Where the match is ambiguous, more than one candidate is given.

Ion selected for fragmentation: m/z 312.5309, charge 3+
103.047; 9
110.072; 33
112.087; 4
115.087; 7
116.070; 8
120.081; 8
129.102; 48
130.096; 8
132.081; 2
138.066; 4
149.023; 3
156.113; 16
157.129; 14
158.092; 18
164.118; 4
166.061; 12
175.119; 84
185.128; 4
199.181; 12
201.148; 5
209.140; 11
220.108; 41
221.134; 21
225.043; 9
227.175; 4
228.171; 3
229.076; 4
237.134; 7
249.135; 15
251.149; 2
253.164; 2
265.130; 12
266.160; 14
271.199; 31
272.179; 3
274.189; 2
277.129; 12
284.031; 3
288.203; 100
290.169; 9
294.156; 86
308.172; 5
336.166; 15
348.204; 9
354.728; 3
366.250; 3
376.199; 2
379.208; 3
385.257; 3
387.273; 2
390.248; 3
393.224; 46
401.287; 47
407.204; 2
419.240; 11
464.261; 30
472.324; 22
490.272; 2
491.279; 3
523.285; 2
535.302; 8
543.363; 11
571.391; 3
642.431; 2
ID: (+57.02)-VHVAALLR
Confidence: 0.70
Also possible: VH(+57.02)VAALLR (prob. 0.15); other (prob. 0.15)
Localization is not certain.
Source protein: Focadhesin (FOCAD, Q5VW36)
Ions assigned (best match): 175.119 y1, 288.203 y2, 401.287 y3, 201.148 y3(2+), 472.324 y4, 543.363 y5, 642.431 y6, 390.248 y7(2+), 294.156 b2, 393.224 b3, 464.261 b4, 535.302 b5, 158.092 y1-17, 129.102 a1, 266.160 a2, 185.128 internal-AL, 199.181 internal-LL-28, 209.140 internal-HV-28, 227.175 internal-LL, 237.134 internal-HV, 308.172 internal-HVA, 379.208 internal-HVAA, 110.072 imm H, 112.087 imm R-17

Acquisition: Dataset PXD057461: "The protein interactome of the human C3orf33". The sample was sourced from Homo sapiens. Sample conditions: strain: U2OS; material: cells; genotype: stable expression of 3xFlag-tagged C3orf33; treatment: anti-Flag affinity purification; medium: DMEM high glucose with 10% FBS; extract: anti-Flag bead eluate (3xFlag peptide competition). The protease used was trypsin. Instrument: Q Exactive.